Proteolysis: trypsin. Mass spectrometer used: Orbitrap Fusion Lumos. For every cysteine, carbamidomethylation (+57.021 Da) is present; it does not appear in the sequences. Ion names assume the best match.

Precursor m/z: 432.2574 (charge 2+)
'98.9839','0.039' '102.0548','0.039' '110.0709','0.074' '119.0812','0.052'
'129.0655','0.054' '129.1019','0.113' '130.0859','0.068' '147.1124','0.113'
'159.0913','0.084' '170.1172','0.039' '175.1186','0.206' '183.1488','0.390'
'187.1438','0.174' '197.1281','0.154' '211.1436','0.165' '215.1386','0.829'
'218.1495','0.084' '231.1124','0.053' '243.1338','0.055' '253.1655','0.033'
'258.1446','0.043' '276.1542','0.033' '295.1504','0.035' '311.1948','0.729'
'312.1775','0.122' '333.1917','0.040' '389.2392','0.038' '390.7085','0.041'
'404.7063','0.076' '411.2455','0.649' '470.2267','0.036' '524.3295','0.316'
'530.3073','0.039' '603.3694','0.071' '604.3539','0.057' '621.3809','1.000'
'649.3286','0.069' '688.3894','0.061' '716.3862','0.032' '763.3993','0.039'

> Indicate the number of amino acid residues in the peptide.
7 amino acid residues.

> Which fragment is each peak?
y1 175.1186
y2 312.1775
y3 411.2455
y4 524.3295
y5 621.3809
y5++ 311.1948
b2 243.1338
y2-NH3 295.1504
y5-NH3 604.3539
a1 102.0548
a2 215.1386
int. IP-CO 183.1488
int. IP 211.1436
H immonium 110.0709

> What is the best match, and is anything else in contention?
EIPIVHR
Assignment confidence: 95%
Could also be: -

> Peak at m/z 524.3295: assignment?
The peak at m/z 524.3295 is the ion y4, which here means the last 4 residues (IVHR), charge 1+.

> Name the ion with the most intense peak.
m/z 621.3809 is identified as y5, representing the last 5 residues (PIVHR), charge 1+.

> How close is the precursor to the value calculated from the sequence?
The m/z should be 432.2585 in theory, so the error is -2.6 ppm.

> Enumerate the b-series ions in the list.
b2.